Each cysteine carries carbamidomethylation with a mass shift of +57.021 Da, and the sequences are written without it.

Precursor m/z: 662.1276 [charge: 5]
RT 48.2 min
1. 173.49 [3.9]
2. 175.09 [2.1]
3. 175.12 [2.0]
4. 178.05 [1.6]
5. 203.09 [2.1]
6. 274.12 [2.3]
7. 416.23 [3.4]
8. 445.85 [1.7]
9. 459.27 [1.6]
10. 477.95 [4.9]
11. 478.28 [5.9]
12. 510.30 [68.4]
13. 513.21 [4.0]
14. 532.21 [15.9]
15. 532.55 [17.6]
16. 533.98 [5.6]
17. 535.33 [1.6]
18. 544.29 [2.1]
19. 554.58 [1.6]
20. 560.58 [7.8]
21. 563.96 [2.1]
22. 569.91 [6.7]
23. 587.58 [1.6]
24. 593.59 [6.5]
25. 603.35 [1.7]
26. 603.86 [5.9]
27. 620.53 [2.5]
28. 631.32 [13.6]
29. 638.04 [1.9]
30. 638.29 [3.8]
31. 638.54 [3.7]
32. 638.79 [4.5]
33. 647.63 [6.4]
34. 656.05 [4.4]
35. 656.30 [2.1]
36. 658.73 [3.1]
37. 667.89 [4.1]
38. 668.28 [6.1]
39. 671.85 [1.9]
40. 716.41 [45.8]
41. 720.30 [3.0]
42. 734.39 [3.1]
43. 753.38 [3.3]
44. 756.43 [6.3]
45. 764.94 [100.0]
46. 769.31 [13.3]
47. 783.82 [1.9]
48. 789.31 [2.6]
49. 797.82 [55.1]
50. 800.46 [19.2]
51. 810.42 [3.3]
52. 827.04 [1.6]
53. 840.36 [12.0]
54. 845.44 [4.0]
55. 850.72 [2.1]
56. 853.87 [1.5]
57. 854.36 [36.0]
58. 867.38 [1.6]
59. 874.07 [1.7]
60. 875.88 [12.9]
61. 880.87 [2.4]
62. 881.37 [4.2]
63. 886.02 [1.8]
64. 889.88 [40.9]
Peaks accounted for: 175.12 = y1 +R; 459.27 = y4 +GNL; 535.33 = y9++; 603.86 = y10++ +H; 667.89 = y11++ +Q; 716.41 = y12++ +P; 477.95 = y12+++; 764.94 = y13++ +P; 510.30 = y13+++; 800.46 = y14++ +A; 533.98 = y14+++; 668.28 = b10++; 445.85 = b10+++; 769.31 = b12++ +SD; 513.21 = b12+++; 797.82 = b13++ +G; 532.21 = b13+++; 854.36 = b14++ +L; 569.91 = b14+++; 889.88 = b15++ +A; 593.59 = b15+++; 756.43 = y13-NH3++; 789.31 = b13-NH3++; 880.87 = b15-H2O++; 881.37 = b15-NH3++; 658.73 = precursor-NH3^5; 478.28 = y12+++ iso1; 532.55 = b13+++ iso1
Possible sequences:
1. RCPHHERCSDSDGLAPPQHLIRVEGNLR	very likely, 90%
Modifications: only the fixed ones | Calculated monoisotopic mass: 3305.6007 Da | Matched intensity: 79% | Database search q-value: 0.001 | Taxon: Homo sapiens | Stretches of unproven order: R1-D10, S11-D12, L20-E24, G25-L27

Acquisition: Sampled organism(s): Homo sapiens. Recorded for this sample: material: recombinant acetylated p53 with Sirt1; genotype: p53 wild type (tetrameric), acetylated by p300; treatment: Sirt1 deacetylation with NAD+; time: 0 min after Sirt1 addition; extract: ArgC digest. Precursor fragmentation: HCD.